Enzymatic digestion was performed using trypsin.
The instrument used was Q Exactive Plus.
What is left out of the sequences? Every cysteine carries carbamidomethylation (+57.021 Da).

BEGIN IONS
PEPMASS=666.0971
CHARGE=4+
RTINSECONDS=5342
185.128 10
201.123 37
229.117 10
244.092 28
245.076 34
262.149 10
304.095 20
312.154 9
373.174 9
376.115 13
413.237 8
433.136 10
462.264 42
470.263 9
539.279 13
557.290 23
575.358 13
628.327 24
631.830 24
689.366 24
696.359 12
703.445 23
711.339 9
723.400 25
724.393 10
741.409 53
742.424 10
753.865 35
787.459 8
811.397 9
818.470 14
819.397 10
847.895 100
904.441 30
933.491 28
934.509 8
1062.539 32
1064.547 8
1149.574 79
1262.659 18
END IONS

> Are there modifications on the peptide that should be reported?
Modifications to report: none.

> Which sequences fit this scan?
#1 SLQDIIAILGMDELSEDDKLTVSR (confident)

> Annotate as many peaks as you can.
847.895 is y(15) 2+, 1149.574 is y(10), 741.409 is b(7), 462.264 is y(4), 201.123 is b(2), 753.865 is y(13) 2+, 245.076 is internal DE, 1062.539 is y(9), 904.441 is y(16) 2+, 933.491 is y(8), 244.092 is internal QD, 723.400 is b(7)-H2O, 631.830 is y(11) 2+, 557.290 is b(5), 703.445 is y(6), 304.095 is internal GMD, 1262.659 is y(11), 818.470 is y(7), 376.115 is internal MDE, 575.358 is y(5), 539.279 is b(5)-H2O, 696.359 is y(12) 2+, 185.128 is internal IA, 433.136 is internal GMDE, 262.149 is y(2), 229.117 is internal DI, 724.393 is b(7)-NH3, 819.397 is y(14) 2+, 312.154 is b(3)-NH3, 413.237 is internal DIIA

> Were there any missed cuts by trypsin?
Count: 1. Location: after K19.

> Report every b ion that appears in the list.
b2, b5 and b7.

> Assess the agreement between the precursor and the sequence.
m/z calculated: 666.0967. Resulting error: +0.5 ppm.